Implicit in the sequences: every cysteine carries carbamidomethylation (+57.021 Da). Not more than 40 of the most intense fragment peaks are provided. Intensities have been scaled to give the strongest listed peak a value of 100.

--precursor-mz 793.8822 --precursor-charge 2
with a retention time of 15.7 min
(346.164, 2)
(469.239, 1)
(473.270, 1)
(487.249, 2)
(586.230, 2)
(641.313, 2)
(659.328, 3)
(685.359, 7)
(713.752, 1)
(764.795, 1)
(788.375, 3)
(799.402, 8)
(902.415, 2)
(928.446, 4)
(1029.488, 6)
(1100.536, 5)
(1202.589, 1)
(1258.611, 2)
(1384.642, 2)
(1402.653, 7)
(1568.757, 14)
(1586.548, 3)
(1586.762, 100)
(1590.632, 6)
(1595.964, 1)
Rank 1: AIGSGTATENPDANLR - 90%
Matched intensity: 83%
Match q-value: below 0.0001
Observed mass: 1585.750 Da
Order not fixed by the main ion series: A1-I2, G3-S4, G5-T6, P11-R16
Peaks accounted for:
469.239 b6-H2O
487.249 b6
641.313 b8-H2O
659.328 b8
685.359 y6
788.375 b9
799.402 y7
902.415 b10
928.446 y8
1029.488 y9
1100.536 y10
1258.611 y12
1384.642 y14-H2O
1402.653 y14
1586.762 prec

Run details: The sample derives from Periconia digitata. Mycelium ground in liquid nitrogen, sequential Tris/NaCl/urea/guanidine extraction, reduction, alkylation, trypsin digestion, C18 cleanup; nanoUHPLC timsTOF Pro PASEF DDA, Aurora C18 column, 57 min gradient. Sample details: strain: Y3 (CNCM I-4278); material: mycelium. enzyme=trypsin. Run on timsTOF Pro.